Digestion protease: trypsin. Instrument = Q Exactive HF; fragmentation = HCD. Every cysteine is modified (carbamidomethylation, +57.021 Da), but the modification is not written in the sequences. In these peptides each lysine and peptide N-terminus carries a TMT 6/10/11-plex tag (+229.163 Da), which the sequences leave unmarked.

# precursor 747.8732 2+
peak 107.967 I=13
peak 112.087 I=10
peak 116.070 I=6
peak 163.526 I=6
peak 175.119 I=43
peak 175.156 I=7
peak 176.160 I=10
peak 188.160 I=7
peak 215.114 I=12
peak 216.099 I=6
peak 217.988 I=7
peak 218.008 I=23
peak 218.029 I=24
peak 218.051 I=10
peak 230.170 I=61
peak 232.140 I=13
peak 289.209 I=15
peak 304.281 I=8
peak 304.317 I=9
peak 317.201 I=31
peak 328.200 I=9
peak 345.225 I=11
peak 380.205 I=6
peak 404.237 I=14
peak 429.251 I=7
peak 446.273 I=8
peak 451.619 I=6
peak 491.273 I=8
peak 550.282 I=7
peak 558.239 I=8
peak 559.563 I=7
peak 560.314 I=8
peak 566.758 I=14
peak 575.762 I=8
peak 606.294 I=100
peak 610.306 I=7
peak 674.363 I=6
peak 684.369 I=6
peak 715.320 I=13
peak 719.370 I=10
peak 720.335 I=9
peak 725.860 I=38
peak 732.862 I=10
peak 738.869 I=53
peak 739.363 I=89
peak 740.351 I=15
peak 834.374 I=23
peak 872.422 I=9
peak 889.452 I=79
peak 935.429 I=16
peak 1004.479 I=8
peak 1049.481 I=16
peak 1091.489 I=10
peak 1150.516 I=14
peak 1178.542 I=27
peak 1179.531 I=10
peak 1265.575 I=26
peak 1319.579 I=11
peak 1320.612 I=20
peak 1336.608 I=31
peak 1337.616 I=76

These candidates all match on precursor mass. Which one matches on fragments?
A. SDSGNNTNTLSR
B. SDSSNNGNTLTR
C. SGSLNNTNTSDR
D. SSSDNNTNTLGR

SSSDNNTNTLGR, choice D. Ion types: b and y; matched: 4 for A, 8 for B, 4 for C and 18 for D.

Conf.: 99%
Fragment annotation:
112.087: imm. R-NH3
175.119: y1
215.114: y2-NH3
216.099: internal NT
230.170: intact tag
232.140: y2
289.209: a1
317.201: b1
328.200: y3-NH3
345.225: y3
404.237: b2
429.251: y4-NH3
446.273: y4
491.273: b3
560.314: y5
606.294: b4
720.335: b5
738.869: p-H2O²⁺
739.363: p-NH3²⁺
834.374: b6
872.422: y8-NH3
889.452: y8
935.429: b7
1004.479: y9
1049.481: b8
1150.516: b9
1178.542: y11
1320.612: b11